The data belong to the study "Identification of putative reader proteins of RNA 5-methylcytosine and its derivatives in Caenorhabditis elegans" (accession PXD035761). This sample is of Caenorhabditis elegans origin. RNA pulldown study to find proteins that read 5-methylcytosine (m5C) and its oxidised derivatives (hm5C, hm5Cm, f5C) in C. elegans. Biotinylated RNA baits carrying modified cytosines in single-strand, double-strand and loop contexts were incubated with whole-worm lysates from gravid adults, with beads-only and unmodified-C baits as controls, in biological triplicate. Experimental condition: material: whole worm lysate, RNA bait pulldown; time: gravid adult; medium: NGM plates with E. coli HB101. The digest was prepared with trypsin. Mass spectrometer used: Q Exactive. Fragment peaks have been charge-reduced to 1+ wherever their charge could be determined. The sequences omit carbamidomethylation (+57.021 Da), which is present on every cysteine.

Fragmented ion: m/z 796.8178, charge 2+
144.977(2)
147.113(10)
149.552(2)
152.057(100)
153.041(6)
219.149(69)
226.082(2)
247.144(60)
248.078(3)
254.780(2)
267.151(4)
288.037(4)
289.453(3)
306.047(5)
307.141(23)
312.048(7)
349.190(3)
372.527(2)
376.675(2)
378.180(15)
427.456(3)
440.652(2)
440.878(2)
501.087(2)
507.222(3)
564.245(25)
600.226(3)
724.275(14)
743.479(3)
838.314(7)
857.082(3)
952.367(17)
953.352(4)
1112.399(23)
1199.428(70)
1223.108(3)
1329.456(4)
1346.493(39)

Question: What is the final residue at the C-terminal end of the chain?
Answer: Lysine (K).

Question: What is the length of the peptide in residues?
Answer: Its length is 13 residues.

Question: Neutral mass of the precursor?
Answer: 1591.621 Da. Working: subtract the proton mass 1.00728 from the m/z, then multiply by 2.

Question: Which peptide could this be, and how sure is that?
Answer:
* VFFSCNNCGEACK: confident

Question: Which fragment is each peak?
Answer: 147.113 y1; 307.141 y2; 378.180 y3; 507.222 y4; 564.245 y5; 724.275 y6; 838.314 y7; 952.367 y8; 1112.399 y9; 1199.428 y10; 600.226 y10^2; 1346.493 y11; 247.144 b2; 1329.456 y11-NH3; 219.149 a2

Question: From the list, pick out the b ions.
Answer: b2.

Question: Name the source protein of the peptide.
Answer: Uncharacterized protein C16C10.8 (C16C10.8, Q09464), residues 2 to 14.

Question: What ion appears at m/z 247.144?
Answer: For m/z 247.144, the assignment is b2: the first 2 residues (VF), charge 1+.